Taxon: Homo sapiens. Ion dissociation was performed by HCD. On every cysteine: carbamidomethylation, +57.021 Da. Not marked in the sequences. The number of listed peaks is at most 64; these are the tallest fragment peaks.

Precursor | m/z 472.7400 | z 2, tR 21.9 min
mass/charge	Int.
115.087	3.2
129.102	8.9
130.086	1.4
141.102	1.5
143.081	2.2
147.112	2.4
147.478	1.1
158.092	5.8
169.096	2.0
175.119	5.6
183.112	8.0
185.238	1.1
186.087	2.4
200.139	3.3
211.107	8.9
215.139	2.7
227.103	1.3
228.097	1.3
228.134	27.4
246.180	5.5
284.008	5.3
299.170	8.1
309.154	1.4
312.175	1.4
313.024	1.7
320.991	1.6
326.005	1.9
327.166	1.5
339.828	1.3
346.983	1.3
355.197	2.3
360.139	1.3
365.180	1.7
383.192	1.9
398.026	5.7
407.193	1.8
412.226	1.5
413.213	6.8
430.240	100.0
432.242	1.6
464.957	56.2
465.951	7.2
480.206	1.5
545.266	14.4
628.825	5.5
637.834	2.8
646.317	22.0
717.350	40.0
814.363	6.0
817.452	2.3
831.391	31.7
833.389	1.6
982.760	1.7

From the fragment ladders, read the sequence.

The neutral mass of the precursor (m/z 472.7400, 2+) is 943.465 Da.

y series from the C-terminal end, starting value H2O + H+ (19.018):
y1 175.119: +156.101 = R
y 430.240: +255.121 = an unassigned stretch
y 545.266: +115.026 = D
y 646.317: +101.051 = T
y 717.350: +71.033 = A
y 831.391: +114.041 = N
Delta mass, final y ion to intact peptide (MH+): 113.08 = L/I

b fragments, read from the N-terminus, starting with one proton (1.007):
b2 228.134: +227.127 = tentatively A + R, or L/I + N, or Q + V, order unknown
b3 299.170: +71.036 = A

What the steps support is LNATD[gap 255.121]R; they leave the rest open. L = Leu or Ile.

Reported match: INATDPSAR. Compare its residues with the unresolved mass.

PSA accounts for the 255.121 gap (calc. 255.122).
Whole peptide: calculated 943.472 Da, measured 943.465.

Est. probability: 0.90
What each peak is: 158.092 y1-NH3, 175.119 y1, 186.087 internal-NA, 200.139 a2, 211.107 b2-NH3, 228.134 b2, 299.170 b3, 383.192 b4-NH3, 407.193 y8-H2O++, 412.226 y4-H2O, 413.213 y4-NH3, 430.240 y4, 545.266 y5, 646.317 y6, 717.350 y7, 814.363 y8-NH3, 831.391 y8